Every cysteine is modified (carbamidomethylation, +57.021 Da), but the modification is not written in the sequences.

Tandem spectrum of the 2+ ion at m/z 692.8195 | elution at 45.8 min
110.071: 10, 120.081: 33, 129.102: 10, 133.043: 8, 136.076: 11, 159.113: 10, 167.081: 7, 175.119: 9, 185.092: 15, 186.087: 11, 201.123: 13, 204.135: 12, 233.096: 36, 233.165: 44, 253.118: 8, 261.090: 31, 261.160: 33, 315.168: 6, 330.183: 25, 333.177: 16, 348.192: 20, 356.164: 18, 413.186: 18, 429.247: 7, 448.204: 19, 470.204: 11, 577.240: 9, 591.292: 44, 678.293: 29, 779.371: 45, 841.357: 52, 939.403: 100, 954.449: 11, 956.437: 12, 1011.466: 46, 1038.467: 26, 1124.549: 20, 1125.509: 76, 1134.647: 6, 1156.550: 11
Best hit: EMLGLYTEN[+0.9840]EGK, probability 0.99
Chemical formula: C59H93N13O23S | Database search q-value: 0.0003 | Measured neutral mass: 1383.624 Da
Peak annotations: y2 (204.135), y3 (333.177), y4 (448.204), y6 (678.293), y7 (841.357), y8 (954.449), y9 (1011.466), y10 (1124.549), b2 (261.090), y1-H2O (129.102), y3-H2O (315.168), b3-H2O (356.164), b4-H2O (413.186), a2 (233.096), Imm-Y (136.076)

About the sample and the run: Taxon: Mus musculus. Conditions of this sample: material: primary myoblasts; genotype: floxed control (Tnf flox); time: 2 days differentiation; extract: cytoplasmic protein fraction. Cleavage enzyme: trypsin. Data were collected with HCD fragmentation on Orbitrap Exploris 480.